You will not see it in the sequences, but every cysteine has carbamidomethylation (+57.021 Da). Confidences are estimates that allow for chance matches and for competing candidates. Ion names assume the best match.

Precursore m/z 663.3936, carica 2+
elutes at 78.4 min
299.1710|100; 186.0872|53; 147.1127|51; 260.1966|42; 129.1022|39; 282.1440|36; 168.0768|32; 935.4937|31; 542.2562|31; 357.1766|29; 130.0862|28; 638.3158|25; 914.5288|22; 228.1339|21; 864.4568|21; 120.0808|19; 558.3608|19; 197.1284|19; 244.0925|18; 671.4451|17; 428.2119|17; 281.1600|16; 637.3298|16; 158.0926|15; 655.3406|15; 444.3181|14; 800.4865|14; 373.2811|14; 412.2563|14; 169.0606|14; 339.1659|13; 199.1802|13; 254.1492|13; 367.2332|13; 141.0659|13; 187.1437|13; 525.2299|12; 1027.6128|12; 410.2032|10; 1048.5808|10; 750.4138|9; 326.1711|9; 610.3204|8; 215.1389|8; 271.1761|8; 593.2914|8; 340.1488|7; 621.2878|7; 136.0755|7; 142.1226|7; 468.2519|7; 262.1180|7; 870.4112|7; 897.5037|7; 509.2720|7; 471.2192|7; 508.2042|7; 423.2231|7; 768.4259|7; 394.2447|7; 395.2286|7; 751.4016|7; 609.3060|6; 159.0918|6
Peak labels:
mz,ion
147.1127,y1
260.1966,y2
373.2811,y3
444.3181,y4
558.3608,y5
671.4451,y6
800.4865,y7
914.5288,y8
1027.6128,y9
186.0872,b2
299.1710,b3
412.2563,b4
655.3406,b6
768.4259,b7
129.1022,y1-H2O
130.0862,y1-NH3
897.5037,y8-NH3
168.0768,b2-H2O
169.0606,b2-NH3
281.1600,b3-H2O
282.1440,b3-NH3
394.2447,b4-H2O
395.2286,b4-NH3
509.2720,b5-NH3
637.3298,b6-H2O
638.3158,b6-NH3
750.4138,b7-H2O
751.4016,b7-NH3
864.4568,b8-H2O
935.4937,b9-H2O
1048.5808,b10-H2O
158.0926,a2
271.1761,a3
228.1339,internal LN
244.0925,internal NE
339.1659,internal LNE-H2O
357.1766,internal LNE
428.2119,internal ELNA
471.2192,internal NELN
Putative peptide: QGLLNELNAIIK (confident)
Modifications: none; Chemical formula: C59H104N16O18; Precursor mass error: +0.9 ppm; Bonds covered: 10 of 11; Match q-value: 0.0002; Protein match: V-type ATP synthase subunit E (atpE, Q73MX5); Location: 81-92; Protein's organism: Treponema denticola; Stretches of unproven order: Q1-G2

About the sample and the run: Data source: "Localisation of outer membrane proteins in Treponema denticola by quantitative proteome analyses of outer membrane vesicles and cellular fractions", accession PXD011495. Species of origin: Treponema denticola ATCC 35405. Sample conditions: strain: ATCC 35405. The protease used was trypsin. Spectra were acquired on Q Exactive.